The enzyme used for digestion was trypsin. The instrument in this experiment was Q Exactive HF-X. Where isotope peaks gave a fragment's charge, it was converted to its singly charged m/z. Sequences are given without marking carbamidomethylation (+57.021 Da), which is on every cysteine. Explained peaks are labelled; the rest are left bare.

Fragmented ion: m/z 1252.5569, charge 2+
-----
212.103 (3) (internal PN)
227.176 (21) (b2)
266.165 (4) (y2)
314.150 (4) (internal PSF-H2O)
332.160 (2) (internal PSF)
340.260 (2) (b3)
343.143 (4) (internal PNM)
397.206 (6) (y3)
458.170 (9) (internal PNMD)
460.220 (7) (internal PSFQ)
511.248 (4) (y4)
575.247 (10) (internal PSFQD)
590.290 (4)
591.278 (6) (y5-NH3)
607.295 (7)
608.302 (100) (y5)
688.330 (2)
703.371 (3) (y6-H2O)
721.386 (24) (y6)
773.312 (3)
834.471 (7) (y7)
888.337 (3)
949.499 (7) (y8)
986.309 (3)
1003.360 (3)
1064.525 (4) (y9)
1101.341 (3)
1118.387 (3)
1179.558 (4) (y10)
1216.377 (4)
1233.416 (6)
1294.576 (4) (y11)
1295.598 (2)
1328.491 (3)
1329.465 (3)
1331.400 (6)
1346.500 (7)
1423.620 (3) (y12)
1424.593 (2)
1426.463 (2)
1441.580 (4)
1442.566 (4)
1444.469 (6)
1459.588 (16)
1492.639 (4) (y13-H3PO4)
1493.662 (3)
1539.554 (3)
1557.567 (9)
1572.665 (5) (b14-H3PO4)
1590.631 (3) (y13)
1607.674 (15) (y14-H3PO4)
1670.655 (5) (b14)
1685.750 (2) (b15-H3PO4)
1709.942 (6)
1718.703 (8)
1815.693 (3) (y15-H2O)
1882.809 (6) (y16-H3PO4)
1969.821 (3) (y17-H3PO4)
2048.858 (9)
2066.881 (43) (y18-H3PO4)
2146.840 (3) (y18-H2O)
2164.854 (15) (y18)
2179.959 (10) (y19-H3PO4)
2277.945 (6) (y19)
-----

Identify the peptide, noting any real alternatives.
ILLPSFQDS(ph)EDDDDILPNMDK(+4) (confidence 0.99)

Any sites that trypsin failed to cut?
No missed sites.

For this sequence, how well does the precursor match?
The expected m/z is 1252.5580, making the error -0.9 ppm.

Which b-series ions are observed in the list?
b2, b3 and b14.

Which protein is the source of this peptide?
Mis18-binding protein 1 (MIS18BP1, Q6P0N0), residues 1000 to 1020.